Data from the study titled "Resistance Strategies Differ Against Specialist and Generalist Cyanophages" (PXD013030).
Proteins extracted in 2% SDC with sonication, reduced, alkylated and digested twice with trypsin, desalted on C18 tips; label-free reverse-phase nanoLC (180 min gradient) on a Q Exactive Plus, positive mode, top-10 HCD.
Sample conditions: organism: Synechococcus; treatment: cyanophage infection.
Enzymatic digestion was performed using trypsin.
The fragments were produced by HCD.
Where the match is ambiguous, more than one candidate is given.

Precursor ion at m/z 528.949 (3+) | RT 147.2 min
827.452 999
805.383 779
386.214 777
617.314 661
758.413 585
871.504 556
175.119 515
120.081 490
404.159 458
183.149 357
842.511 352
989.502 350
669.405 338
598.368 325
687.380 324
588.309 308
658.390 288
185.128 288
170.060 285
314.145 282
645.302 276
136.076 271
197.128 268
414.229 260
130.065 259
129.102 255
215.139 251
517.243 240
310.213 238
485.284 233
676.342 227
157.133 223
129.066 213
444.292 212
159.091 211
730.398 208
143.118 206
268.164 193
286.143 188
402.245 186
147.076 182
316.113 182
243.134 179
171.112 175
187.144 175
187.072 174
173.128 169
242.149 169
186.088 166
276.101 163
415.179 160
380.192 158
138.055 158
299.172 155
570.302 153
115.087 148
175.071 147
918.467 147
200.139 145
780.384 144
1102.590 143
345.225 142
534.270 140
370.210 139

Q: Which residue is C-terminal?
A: R, arginine.

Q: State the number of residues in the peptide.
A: 14 amino acid residues.

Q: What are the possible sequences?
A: (cam)-AM(ox)GALQIPIGTFHR (prob. 0.90)

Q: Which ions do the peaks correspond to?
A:
120.08,imm(F)
129.07,b(1)
175.12,y(1)
242.15,int GAL
268.16,int PIG
276.10,b(2)
370.21,int GALQ
404.16,b(4)
414.23,y(7)^2
517.24,b(5)
617.31,y(5)
645.30,b(6)
730.40,y(6)
827.45,y(7)

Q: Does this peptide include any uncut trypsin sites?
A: Missed sites: 0.

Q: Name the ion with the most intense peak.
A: The peak at m/z 827.452 is assigned to y(7), which represents the last 7 residues (PIGTFHR), charge 1+.

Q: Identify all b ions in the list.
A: b1, b2, b4, b5 and b6.

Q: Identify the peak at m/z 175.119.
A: Peak at m/z 175.119, assigned y(1): the last residue (R), charge 1+.